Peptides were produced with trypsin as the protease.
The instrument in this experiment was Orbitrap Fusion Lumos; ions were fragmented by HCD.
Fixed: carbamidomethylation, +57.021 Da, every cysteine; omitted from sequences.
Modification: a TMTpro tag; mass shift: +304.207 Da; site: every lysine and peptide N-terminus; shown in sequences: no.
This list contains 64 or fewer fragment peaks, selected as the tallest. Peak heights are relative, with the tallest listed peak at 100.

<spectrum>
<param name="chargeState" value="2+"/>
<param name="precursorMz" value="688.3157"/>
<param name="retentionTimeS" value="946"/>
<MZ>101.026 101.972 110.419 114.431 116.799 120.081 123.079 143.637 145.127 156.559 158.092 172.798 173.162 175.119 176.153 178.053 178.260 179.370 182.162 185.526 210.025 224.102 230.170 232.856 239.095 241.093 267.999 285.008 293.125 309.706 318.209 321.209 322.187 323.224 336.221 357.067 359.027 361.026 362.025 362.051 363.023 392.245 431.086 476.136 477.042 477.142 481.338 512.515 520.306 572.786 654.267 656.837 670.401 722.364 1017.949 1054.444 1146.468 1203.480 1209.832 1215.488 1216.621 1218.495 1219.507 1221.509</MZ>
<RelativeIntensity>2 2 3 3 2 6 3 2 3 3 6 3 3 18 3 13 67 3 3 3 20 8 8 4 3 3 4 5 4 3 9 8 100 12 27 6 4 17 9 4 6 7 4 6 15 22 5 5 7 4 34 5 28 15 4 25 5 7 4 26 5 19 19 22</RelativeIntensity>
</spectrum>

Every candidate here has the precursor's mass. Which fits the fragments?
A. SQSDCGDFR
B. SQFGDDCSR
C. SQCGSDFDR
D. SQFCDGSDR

Candidate A. b and y ions that find a matching peak: 7 for A, 3 for B, 3 for C and 3 for D.

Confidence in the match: 98%
Fragment assignments:
  120.081 imm. F
  158.092 y1-NH3
  175.119 y1
  322.187 y2
  392.245 b1
  520.306 b2
  654.267 y5
  722.364 b4
  1054.444 b7